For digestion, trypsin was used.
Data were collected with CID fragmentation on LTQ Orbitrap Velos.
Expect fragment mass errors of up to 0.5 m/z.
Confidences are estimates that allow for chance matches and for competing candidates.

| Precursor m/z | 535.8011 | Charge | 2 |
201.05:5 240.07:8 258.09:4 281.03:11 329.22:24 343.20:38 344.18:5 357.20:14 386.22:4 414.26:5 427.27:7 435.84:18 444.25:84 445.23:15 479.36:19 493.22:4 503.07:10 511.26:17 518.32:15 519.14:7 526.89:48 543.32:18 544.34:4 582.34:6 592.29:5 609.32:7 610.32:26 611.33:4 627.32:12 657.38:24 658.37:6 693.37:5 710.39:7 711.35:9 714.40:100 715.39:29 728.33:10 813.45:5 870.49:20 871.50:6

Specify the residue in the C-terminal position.
Arginine [R].

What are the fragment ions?
  343.20 y3
  444.25 y4
  543.32 y5
  657.38 y6
  714.40 y7
  813.45 y8
  870.49 y9
  435.84 y9²⁺
  479.36 y10²⁺
  201.05 b2
  258.09 b3
  357.20 b4
  414.26 b5
  627.32 b7
  728.33 b8
  427.27 y4-NH3
  240.07 b3-H2O
  511.26 b6-NH3
  609.32 b7-H2O
  610.32 b7-NH3
  710.39 b8-H2O
  711.35 b8-NH3
  386.22 a5
  329.22 a4 or y6²⁺
  526.89 parent-H2O²⁺
  445.23 y4 M+1
  544.34 y5 M+1
  611.33 b7-NH3 M+1
  658.37 y6 M+1
  715.39 y7 M+1
  871.50 y9 M+1

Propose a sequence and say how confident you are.
  LSGVGNVTPAR (99%)

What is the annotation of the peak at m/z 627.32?
m/z 627.32 is identified as b7, representing the first 7 residues (LSGVGNV), charge 1+.